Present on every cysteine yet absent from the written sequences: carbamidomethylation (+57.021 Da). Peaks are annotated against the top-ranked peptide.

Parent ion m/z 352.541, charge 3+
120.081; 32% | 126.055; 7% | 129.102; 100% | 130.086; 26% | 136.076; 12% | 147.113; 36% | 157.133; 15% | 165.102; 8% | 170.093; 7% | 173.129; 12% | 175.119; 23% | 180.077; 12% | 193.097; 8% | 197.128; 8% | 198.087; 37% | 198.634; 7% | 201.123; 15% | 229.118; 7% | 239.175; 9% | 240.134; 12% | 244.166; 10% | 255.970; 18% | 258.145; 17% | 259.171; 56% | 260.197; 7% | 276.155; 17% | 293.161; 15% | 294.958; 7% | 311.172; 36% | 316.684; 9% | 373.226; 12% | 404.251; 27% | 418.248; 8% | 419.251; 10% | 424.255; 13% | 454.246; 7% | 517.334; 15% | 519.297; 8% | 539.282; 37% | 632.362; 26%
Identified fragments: 147.11 is y1 | 276.16 is y2 | 404.25 is y3 | 517.33 is y4 | 259.17 is y4++ | 632.36 is y5 | 316.68 is y5++ | 373.23 is y6++ | 198.09 is b2 | 311.17 is b3 | 424.26 is b4 | 539.28 is b5 | 129.10 is y1-H2O | 130.09 is y1-NH3 | 258.15 is y2-H2O | 180.08 is b2-H2O | 293.16 is b3-H2O | 170.09 is a2 | 201.12 is internal ID-CO | 229.12 is internal ID
Candidates, best first:
1. QS[Dehydrated]IIDLKEK (confidence 0.90)
Modified residues: dehydration on S2 | Formula: C47H82N12O15 | Monoisotopic mass: 1054.6023 Da | Intensity explained: 70% | Bonds covered: 7 of 8 | Species: Homo sapiens | Residues the ladder does not order: Q1-S2

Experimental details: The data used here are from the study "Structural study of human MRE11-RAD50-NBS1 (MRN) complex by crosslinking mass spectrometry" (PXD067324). The sample was obtained from Homo sapiens. Conditions of this sample: material: purified recombinant MRN complex with ATM and DNA; strain: Expi293F (expression host); treatment: BS3 crosslinking with 80 bp dsDNA, ATP and ATM; extract: in-gel trypsin digest. Proteolysis: trypsin. Data acquired on Orbitrap Exploris 480. Fragments with a clear isotope pattern were recalculated as singly charged ions.